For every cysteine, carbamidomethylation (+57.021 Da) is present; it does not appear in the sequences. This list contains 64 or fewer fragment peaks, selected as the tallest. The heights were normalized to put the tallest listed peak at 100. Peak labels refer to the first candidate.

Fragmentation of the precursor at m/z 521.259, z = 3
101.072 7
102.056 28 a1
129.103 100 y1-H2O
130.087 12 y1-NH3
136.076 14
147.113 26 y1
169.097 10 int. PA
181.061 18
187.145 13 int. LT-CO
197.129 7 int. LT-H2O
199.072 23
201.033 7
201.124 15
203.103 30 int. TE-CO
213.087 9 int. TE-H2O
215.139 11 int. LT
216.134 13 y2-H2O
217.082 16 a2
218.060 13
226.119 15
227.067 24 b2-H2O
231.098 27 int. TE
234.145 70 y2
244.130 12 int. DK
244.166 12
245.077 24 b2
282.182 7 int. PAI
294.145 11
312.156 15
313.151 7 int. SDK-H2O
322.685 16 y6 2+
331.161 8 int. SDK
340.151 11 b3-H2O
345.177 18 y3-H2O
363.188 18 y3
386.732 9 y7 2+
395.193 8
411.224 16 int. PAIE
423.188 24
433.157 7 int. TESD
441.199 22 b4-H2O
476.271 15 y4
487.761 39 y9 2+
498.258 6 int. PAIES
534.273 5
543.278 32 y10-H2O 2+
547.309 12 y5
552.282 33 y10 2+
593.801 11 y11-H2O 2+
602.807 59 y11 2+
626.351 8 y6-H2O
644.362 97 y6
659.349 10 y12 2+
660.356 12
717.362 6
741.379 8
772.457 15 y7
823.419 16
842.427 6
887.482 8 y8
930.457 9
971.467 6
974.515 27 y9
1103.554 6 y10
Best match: EDLTESDKPAIESK (0.99)
Modifications: none
Elemental formula: C65H108N16O28
Calculated mass: 1560.7519 Da
Share of listed intensity explained: 79%
Measured neutral mass: 1560.755 Da
Stretches of unproven order: E1-D2

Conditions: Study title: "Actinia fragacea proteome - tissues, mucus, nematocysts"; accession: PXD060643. Sampled organism(s): Actinia fragacea. Recorded for this sample: extract: SDT buffer protein extract, trypsin digest. The proteins underwent trypsin digestion. The instrument was Q Exactive HF, and the fragmentation method was HCD.